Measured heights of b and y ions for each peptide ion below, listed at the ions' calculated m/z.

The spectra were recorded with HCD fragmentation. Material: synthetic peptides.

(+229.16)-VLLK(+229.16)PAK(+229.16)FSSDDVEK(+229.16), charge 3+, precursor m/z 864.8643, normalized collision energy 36
329.239 (84) "b(1)"
376.276 (63) "y(1)"
442.323 (62) "b(2)"
456.836 (36) "b(4)^2"
505.318 (24) "y(2)"
540.881 (7) "b(6)^2"
555.407 (48) "b(3)"
604.387 (82) "y(3)"
719.414 (48) "y(4)"
719.510 (30) "b(7)^2"
756.919 (11) "y(9)^2"
793.044 (19) "b(8)^2"
834.441 (12) "y(5)"
836.560 (13) "b(9)^2"
840.964 (100) "y(11)^2"
880.076 (7) "b(10)^2"
912.665 (84) "b(4)"
921.473 (18) "y(6)"
937.590 (57) "b(11)^2"
995.103 (85) "b(12)^2"
1008.505 (30) "y(7)"
1019.593 (37) "y(12)^2"
1044.637 (11) "b(13)^2"
1076.135 (33) "y(13)^2"
1080.755 (4) "b(6)"
1109.159 (28) "b(14)^2"
1132.677 (59) "y(14)^2"
1155.573 (29) "y(8)"
1583.868 (3) "y(10)"
1680.921 (28) "y(11)"

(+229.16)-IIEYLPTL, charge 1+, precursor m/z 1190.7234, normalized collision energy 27
330.202 (4) "y(3)"
343.254 (7) "b(1)"
456.338 (8) "b(2)"
585.381 (17) "b(3)"
748.444 (42) "b(4)"
861.528 (100) "b(5)"
958.581 (2) "b(6)"
1059.629 (4) "b(7)"

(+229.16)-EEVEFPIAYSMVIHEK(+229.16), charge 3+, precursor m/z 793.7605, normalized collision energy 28
321.692 (40) "y(3)^2"
376.276 (33) "y(1)"
378.234 (33) "y(4)^2"
427.768 (27) "y(5)^2"
493.289 (13) "y(6)^2"
505.318 (53) "y(2)"
536.805 (13) "y(7)^2"
642.377 (100) "y(3)"
653.855 (13) "y(9)^2"
716.366 (27) "b(4)"
755.461 (53) "y(4)"
854.530 (27) "y(5)"
863.435 (67) "b(5)"
937.982 (20) "b(14)^2"
1002.503 (27) "b(15)^2"
1072.602 (13) "y(7)"
1073.572 (27) "b(7)"
1144.609 (33) "b(8)"
1235.666 (13) "y(8)"

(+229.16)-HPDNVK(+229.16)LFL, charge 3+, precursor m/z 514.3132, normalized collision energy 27
279.170 (57) "y(2)"
290.158 (57) "b(3)^2"
347.180 (100) "b(4)^2"
367.229 (79) "b(1)"
396.714 (57) "b(5)^2"
575.343 (71) "b(6)^2"
587.855 (14) "y(8)^2"
631.885 (57) "b(7)^2"
693.352 (7) "b(4)"
705.419 (7) "b(8)^2"
749.512 (21) "y(4)"

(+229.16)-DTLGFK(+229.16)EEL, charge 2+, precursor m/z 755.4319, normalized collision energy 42
132.102 (2) "y(1)"
345.197 (100) "b(1)"
374.226 (3) "y(4)^2"
446.245 (71) "b(2)"
559.329 (38) "b(3)"
560.842 (14) "b(6)^2"
616.350 (62) "b(4)"
625.363 (16) "b(7)^2"
689.885 (13) "b(8)^2"
747.445 (23) "y(4)"
763.419 (29) "b(5)"
894.513 (11) "y(5)"
951.535 (32) "y(6)"
1064.619 (13) "y(7)"
1165.667 (15) "y(8)"

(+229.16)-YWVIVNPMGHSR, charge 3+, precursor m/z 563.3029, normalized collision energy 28
175.119 (2) "y(1)"
228.619 (1) "y(4)^2"
262.151 (3) "y(2)"
294.140 (1) "y(5)^2"
342.666 (59) "y(6)^2"
393.234 (4) "b(1)"
399.210 (4) "y(3)"
399.687 (20) "y(7)^2"
449.222 (6) "y(8)^2"
456.231 (29) "y(4)"
505.764 (2) "y(9)^2"
579.313 (19) "b(2)"
587.272 (15) "y(5)"
678.381 (100) "b(3)"
684.325 (92) "y(6)"
791.465 (92) "b(4)"
798.368 (43) "y(7)"
890.534 (25) "b(5)"
897.436 (16) "y(8)"
1004.577 (13) "b(6)"
1010.520 (2) "y(9)"

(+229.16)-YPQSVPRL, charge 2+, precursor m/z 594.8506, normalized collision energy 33
132.102 (1) "y(1)"
385.256 (10) "y(3)"
393.234 (81) "b(1)"
398.737 (6) "y(7)^2"
484.324 (3) "y(4)"
490.286 (2) "b(2)"
529.303 (22) "b(7)^2"
571.356 (5) "y(5)"
618.345 (6) "b(3)"
699.415 (4) "y(6)"
705.377 (16) "b(4)"
796.468 (100) "y(7)"
804.445 (31) "b(5)"

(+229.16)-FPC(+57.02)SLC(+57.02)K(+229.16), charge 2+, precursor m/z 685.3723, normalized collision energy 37
376.276 (25) "y(1)"
377.239 (92) "b(1)"
448.730 (3) "y(5)^2"
474.291 (3) "b(2)"
497.257 (15) "y(6)^2"
536.306 (37) "y(2)"
634.322 (4) "b(3)"
649.390 (14) "y(3)"
721.354 (7) "b(4)"
736.422 (25) "y(4)"
834.438 (7) "b(5)"
896.453 (15) "y(5)"
993.506 (100) "y(6)"

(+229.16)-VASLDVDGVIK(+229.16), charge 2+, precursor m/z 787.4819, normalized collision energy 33
329.239 (52) "b(1)"
376.276 (65) "y(1)"
400.276 (30) "b(2)"
487.308 (29) "b(3)"
489.360 (35) "y(2)"
588.428 (5) "y(3)"
600.392 (17) "b(4)"
645.450 (100) "y(4)"
715.419 (82) "b(5)"
760.477 (27) "y(5)"
814.487 (17) "b(6)"
859.545 (44) "y(6)"
929.514 (73) "b(7)"
974.572 (25) "y(7)"
986.536 (24) "b(8)"
1085.604 (37) "b(9)"
1087.656 (14) "y(8)"
1174.688 (23) "y(9)"
1198.688 (19) "b(10)"
1245.725 (40) "y(10)"

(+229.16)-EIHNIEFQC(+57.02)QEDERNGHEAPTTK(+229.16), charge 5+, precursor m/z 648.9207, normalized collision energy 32
305.182 (46) "b(3)^2"
338.216 (34) "y(4)^2"
359.213 (15) "b(1)"
362.203 (100) "b(4)^2"
373.734 (1) "y(5)^2"
376.276 (20) "y(1)"
418.745 (21) "b(5)^2"
472.297 (27) "b(2)"
477.323 (39) "y(2)"
483.266 (38) "b(6)^2"
556.801 (10) "b(7)^2"
578.371 (33) "y(3)"
609.356 (16) "b(3)"
620.830 (8) "b(8)^2"
675.424 (47) "y(4)"
700.845 (1) "b(9)^2"
734.889 (2) "y(11)^2"
743.678 (3) "b(16)^3"
746.461 (7) "y(5)"
764.874 (1) "b(10)^2"
789.364 (2) "b(17)^3"
832.378 (2) "b(18)^3"
836.483 (2) "b(5)"
875.504 (2) "y(6)"
886.909 (1) "b(12)^2"
965.525 (3) "b(6)"
1000.968 (2) "y(15)^2"
1112.594 (1) "b(7)"
1115.013 (3) "b(16)^2"

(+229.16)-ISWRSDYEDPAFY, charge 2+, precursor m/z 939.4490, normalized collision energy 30
182.081 (1) "y(1)"
329.150 (7) "y(2)"
343.254 (3) "b(1)"
430.286 (1) "b(2)"
487.766 (11) "b(6)^2"
497.239 (5) "y(4)"
569.298 (1) "b(7)^2"
633.819 (5) "b(8)^2"
691.333 (100) "b(9)^2"
739.859 (6) "b(10)^2"
775.378 (13) "b(11)^2"
848.912 (7) "b(12)^2"
974.526 (2) "b(6)"
1381.659 (2) "b(9)"

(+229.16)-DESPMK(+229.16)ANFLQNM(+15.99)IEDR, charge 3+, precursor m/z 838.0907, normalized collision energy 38
175.119 (100) "y(1)"
290.146 (38) "y(2)"
345.197 (54) "b(1)"
419.188 (7) "y(3)"
474.240 (40) "b(2)"
532.273 (12) "y(4)"
561.272 (36) "b(3)"
573.815 (24) "b(6)^2"
609.334 (12) "b(7)^2"
658.325 (9) "b(4)"
666.355 (58) "b(8)^2"
739.889 (24) "b(9)^2"
789.365 (13) "b(5)"
796.431 (16) "b(10)^2"
860.461 (14) "b(11)^2"
917.482 (9) "b(12)^2"
1217.660 (4) "b(7)"

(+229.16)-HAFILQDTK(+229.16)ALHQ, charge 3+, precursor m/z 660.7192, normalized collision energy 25
147.076 (20) "y(1)"
284.135 (60) "y(2)"
463.785 (30) "y(6)^2"
585.335 (10) "b(3)"
641.869 (10) "y(9)^2"
698.419 (20) "b(4)"
756.951 (20) "b(9)^2"
792.469 (30) "b(10)^2"
849.011 (100) "b(11)^2"
917.541 (10) "b(12)^2"